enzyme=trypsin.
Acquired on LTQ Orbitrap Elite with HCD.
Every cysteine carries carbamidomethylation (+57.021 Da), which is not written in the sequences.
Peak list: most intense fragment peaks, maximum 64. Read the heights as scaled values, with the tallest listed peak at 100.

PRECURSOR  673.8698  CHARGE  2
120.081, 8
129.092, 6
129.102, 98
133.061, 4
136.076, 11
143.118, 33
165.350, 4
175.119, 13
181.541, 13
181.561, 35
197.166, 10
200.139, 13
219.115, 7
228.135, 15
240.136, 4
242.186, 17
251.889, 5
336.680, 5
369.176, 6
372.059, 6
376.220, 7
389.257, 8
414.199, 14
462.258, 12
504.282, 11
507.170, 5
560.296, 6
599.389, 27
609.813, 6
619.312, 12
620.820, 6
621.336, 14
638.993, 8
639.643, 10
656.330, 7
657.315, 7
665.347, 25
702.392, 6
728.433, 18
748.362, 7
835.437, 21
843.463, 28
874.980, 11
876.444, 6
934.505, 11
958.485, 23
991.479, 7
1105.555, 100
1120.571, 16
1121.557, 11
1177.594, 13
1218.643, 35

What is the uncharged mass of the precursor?
Computed: 1345.725 Da. Method: (m/z − 1.00728) × 2.

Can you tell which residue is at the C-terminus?
Arginine (R)

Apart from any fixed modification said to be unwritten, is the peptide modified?
None.

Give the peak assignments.
* 175.119 = y1 +R
* 599.389 = y5
* 728.433 = y6 +E
* 843.463 = y7 +D
* 958.485 = y8 +D
* 1105.555 = y9 +F
* 1218.643 = y10 +I
* 242.186 = b2 +KI
* 389.257 = b3 +F
* 504.282 = b4 +D
* 619.312 = b5 +D
* 748.362 = b6 +E
* 414.199 = b7-H2O²⁺
* 665.347 = parent-NH3²⁺
* 507.170 = internal FDDE
* 120.081 = imm. F

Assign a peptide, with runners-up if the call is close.
KIFDDEPTIIR (high)

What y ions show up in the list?
y1, y5, y6, y7, y8, y9 and y10.

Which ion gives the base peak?
The peak at m/z 1105.555 is assigned to y9, which represents the last 9 residues (FDDEPTIIR), charge 1+.

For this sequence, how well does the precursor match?
+0.7 ppm, based on a calculated m/z of 673.8694.

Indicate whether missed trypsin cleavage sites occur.
It contains 1, located after K1.